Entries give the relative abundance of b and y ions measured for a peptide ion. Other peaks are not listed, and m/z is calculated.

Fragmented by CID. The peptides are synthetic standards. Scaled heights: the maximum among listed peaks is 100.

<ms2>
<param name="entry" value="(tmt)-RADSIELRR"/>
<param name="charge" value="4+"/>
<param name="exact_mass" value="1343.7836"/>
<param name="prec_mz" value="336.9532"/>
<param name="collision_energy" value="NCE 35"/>
<masses>175.119 193.639 222.656 286.671 287.177 387.235 390.898 444.749 451.251 507.793</masses>
<heights>11 1 94 20 5 25 9 1 100 1</heights>
<ion>"y1" "b1++" "y3++" "b3++" "y4++" "y6++" "b8+++" "y7++" "b6++" "b7++"</ion>
</ms2>

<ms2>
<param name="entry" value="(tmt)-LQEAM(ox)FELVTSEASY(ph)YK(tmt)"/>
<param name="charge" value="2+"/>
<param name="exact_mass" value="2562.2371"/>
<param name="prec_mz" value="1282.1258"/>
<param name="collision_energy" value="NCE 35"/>
<masses>376.276 471.313 539.339 600.355 671.393 678.818 735.360 782.369 799.881 818.428 869.401 873.415 940.438 946.933 965.496 982.452 1046.973 1069.480 1094.539 1111.002 1156.512 1207.623 1257.560 1306.691 1356.629 1407.739 1469.713 1494.771 1598.755 1623.814 1694.851 1745.824 1781.883 1892.859 1963.896</masses>
<heights>15 15 22 31 33 1 1 17 1 15 31 4 48 1 18 3 3 8 46 2 53 62 100 67 41 23 44 4 7 15 15 20 5 9 12</heights>
<ion>"y1" "b2" "y2" "b3" "b4" "y9++" "y10++" "y3" "y11++" "b5" "y4" "y12++" "y5" "y13++" "b6" "y14++" "y15++" "y6" "b7" "y16++" "y7" "b8" "y8" "b9" "y9" "b10" "y10" "b11" "y11" "b12" "b13" "y12" "b14" "y13" "y14"</ion>
</ms2>

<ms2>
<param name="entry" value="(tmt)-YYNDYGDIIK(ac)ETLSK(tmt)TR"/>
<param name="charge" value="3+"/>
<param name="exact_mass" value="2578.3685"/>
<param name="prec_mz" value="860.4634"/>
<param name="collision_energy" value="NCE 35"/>
<masses>276.167 360.732 393.234 417.274 467.798 532.319 556.297 617.372 633.424 670.340 673.914 720.457 730.456 758.880 785.367 787.969 816.480 823.401 833.541 873.925 898.012 930.467 934.588 948.430 955.525 1005.452 1012.547 1063.631 1094.078 1120.479 1152.612 1203.136 1233.562 1346.820 1459.905 1516.752 1574.932 1631.953 1645.795</masses>
<heights>1 2 10 1 12 2 7 12 5 8 10 15 45 2 63 49 15 2 13 4 100 1 19 6 10 11 15 21 34 54 5 26 37 23 3 2 1 2 3</heights>
<ion>"y2" "y4++" "b1" "y5++" "y6++" "y7++" "b2" "y8++" "y3" "b3" "y9++" "y4" "y10++" "b10++" "b4" "y11++" "y12++" "b11++" "y5" "b12++" "y13++" "b13++" "y6" "b5" "y14++" "b6" "y15++" "y7" "y16++" "b7" "b15++" "b16++" "b8" "y9" "y10" "b10" "y11" "y12" "b11"</ion>
</ms2>

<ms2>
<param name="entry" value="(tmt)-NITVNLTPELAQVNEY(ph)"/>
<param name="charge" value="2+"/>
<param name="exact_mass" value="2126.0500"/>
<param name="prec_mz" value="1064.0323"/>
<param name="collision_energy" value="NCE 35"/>
<masses>457.297 505.133 558.345 604.201 657.413 732.260 771.456 803.297 884.540 916.381 985.588 1045.424 1142.477 1211.683 1243.524 1324.767 1356.608 1395.804 1470.651 1523.863 1622.932 1670.767 1736.974 1783.851</masses>
<heights>5 9 9 4 16 2 9 13 23 22 70 100 53 4 16 7 6 17 10 7 16 3 8 2</heights>
<ion>"b2" "y3" "b3" "y4" "b4" "y5" "b5" "y6" "b6" "y7" "b7" "y8" "y9" "b9" "y10" "b10" "y11" "b11" "y12" "b12" "b13" "y14" "b14" "y15"</ion>
</ms2>

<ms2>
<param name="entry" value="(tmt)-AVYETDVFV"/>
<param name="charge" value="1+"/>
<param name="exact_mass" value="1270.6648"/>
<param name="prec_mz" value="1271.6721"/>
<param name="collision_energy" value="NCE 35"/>
<masses>400.276 563.339 692.382 793.429 908.456 1007.525 1154.593</masses>
<heights>5 7 16 9 100 97 67</heights>
<ion>"b2" "b3" "b4" "b5" "b6" "b7" "b8"</ion>
</ms2>

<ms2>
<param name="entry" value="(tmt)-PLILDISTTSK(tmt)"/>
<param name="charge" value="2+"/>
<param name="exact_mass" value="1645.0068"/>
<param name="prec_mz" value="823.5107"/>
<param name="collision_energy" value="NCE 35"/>
<masses>376.276 440.307 463.308 553.391 564.355 603.861 665.403 666.475 752.435 781.502 865.519 894.586 980.546 981.618 1082.666 1093.630 1183.714 1206.714 1270.746 1319.798</masses>
<heights>11 35 11 47 11 1 18 31 44 100 80 24 41 23 3 57 2 17 3 6</heights>
<ion>"y1" "b2" "y2" "b3" "y3" "y9++" "y4" "b4" "y5" "b5" "y6" "b6" "y7" "b7" "b8" "y8" "b9" "y9" "b10" "y10"</ion>
</ms2>

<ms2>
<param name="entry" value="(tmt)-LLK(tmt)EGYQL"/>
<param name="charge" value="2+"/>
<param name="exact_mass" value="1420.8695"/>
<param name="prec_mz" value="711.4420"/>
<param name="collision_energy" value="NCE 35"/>
<masses>343.254 456.338 471.823 500.334 581.865 645.895 813.596 942.639 966.546 999.660 1079.630 1162.724</masses>
<heights>13 9 38 22 41 100 6 3 17 4 24 9</heights>
<ion>"b1" "b2" "b4++" "b5++" "b6++" "b7++" "b3" "b4" "y6" "b5" "y7" "b6"</ion>
</ms2>

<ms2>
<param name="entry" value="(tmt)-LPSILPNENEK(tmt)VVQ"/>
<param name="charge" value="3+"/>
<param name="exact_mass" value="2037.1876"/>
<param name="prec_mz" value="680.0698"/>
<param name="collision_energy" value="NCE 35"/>
<masses>246.145 345.213 473.282 537.803 594.825 640.423 643.351 699.893 702.471 753.507 799.951 831.514 847.498 848.478 897.032 945.557 946.567 1285.695</masses>
<heights>5 2 1 1 1 9 50 5 7 44 1 2 22 5 100 5 97 1</heights>
<ion>"y2" "y3" "y6++" "y7++" "y8++" "b4" "y9++" "y10++" "y4" "b5" "y12++" "y5" "b11++" "y13++" "b12++" "y6" "b13++" "y9"</ion>
</ms2>